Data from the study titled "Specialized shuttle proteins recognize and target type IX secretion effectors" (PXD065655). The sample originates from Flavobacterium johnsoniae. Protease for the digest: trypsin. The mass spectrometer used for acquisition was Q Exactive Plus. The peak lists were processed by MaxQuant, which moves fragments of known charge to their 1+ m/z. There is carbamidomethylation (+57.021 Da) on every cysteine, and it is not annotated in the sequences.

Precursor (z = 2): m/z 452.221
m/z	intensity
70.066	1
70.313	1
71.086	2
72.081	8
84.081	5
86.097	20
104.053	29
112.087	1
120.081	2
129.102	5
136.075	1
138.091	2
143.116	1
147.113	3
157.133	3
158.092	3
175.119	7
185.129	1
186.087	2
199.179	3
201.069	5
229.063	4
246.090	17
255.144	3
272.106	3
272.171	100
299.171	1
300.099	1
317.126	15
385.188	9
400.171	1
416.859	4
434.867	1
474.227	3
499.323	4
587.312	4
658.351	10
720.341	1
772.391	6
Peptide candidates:
1. MNALSDPR, 99%
Modified residues: none
Molecular formula: C36H62N12O13S
Calculated mass: 902.4280 Da
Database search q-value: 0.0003
Source protein: RagB/SusD domain protein (Fjoh_0404, A5FMX2)
Organism: Flavobacterium johnsoniae
Measured neutral mass: 902.427 Da
What each peak is: Imm-P 70.07, Imm-L/I 86.10, Imm-M 104.05, Imm-R-NH3 112.09, AL-CO internal 157.13, y1-NH3 158.09, y1 175.12, AL internal 185.13, NA internal 186.09, b2-NH3 229.06, b2 246.09, y2-NH3 255.14, y2 272.17, NAL internal 299.17, b3-NH3 300.10, b3 317.13, y4 474.23, y5 587.31, y6 658.35, y7 772.39